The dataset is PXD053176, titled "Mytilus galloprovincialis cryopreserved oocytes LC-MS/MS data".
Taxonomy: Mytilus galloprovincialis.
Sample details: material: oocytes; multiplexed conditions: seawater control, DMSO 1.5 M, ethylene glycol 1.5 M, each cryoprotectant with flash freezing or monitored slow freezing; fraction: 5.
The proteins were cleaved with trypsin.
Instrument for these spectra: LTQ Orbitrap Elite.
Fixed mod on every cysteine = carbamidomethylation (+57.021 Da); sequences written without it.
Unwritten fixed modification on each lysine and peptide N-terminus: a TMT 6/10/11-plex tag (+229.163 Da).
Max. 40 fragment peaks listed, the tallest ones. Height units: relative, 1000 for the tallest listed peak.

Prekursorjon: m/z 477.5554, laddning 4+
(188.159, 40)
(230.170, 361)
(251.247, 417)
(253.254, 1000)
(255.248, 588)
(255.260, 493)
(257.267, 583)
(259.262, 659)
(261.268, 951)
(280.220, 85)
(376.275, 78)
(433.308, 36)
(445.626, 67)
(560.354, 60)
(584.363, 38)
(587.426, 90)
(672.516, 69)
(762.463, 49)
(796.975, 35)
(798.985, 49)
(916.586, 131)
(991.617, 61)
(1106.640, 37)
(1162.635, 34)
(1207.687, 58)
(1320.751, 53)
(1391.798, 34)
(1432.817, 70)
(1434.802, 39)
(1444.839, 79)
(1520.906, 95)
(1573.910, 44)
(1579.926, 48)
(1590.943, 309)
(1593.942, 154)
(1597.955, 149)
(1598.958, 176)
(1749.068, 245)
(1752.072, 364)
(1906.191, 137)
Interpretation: KITDEEKK (probable)
Formula: C74[13C]16H155N15[15N]4O24
Monoisotopic mass: 1906.1911 Da
Error: +0.8 ppm
Source protein: 60S ribosomal protein L13 (MGAL_10B004683, A0A8B6C827)
Species: Mytilus galloprovincialis
Observed mass: 1906.192 Da
Residues whose order the peaks leave open: E5-K7
Labelled peaks:
230.17 → cleaved tag
916.59 → b4
587.43 → b1
376.28 → y1
672.52 → a2
991.62 → y4
1207.69 → y6
1106.64 → y5